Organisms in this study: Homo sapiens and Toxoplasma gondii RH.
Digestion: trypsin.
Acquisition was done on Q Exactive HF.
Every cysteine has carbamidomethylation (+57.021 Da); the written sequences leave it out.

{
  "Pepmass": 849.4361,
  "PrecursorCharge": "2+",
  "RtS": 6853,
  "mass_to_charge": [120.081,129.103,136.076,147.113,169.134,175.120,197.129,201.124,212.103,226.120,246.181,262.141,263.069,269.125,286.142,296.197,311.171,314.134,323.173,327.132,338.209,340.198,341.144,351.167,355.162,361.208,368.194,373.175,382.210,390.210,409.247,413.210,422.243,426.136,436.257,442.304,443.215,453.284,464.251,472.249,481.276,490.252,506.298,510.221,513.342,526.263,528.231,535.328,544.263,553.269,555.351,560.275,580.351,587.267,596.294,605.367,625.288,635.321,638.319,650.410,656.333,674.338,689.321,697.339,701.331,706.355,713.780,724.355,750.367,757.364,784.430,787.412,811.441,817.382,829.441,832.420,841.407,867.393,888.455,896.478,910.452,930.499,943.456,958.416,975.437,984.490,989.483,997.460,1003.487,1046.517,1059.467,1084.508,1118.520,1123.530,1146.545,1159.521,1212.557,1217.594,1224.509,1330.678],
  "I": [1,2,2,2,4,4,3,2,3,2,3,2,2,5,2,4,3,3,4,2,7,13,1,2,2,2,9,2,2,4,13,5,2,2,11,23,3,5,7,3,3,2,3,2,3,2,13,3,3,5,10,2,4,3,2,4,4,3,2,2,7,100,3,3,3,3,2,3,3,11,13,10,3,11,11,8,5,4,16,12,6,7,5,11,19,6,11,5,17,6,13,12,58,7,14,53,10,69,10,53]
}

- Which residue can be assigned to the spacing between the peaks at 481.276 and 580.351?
  Here the gap is 99.075, a match for valine (V) with its residue mass of 99.068.

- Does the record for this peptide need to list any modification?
  None to report.

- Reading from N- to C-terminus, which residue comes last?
  Lysine (K)

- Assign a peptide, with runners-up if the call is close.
  GPNVLVDDTLPSEVDK
ID confidence: firm, 99%

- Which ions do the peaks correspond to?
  [(674.338, "y6"), (1217.594, "y11"), (1118.520, "y10"), (1330.678, "y12"), (528.231, "int PSEVD"), (340.198, "a4"), (368.194, "b4"), (656.333, "y6-18"), (464.251, "b5-17"), (269.125, "b3"), (453.284, "a5"), (580.351, "b6"), (311.171, "int PNV"), (314.134, "int PSE"), (481.276, "b5"), (212.103, "int PN"), (443.215, "int LVDD"), (490.252, "y4"), (129.103, "y1-18"), (361.208, "y3"), (262.141, "y2"), (147.113, "y1"), (351.167, "b4-17")]

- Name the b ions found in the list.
  b3, b4, b5 and b6.

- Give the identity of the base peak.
  m/z 674.338 is y6: the last 6 residues (PSEVDK), charge 1+.

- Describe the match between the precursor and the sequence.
  The deviation from the calculated m/z of 849.4332 is +3.4 ppm.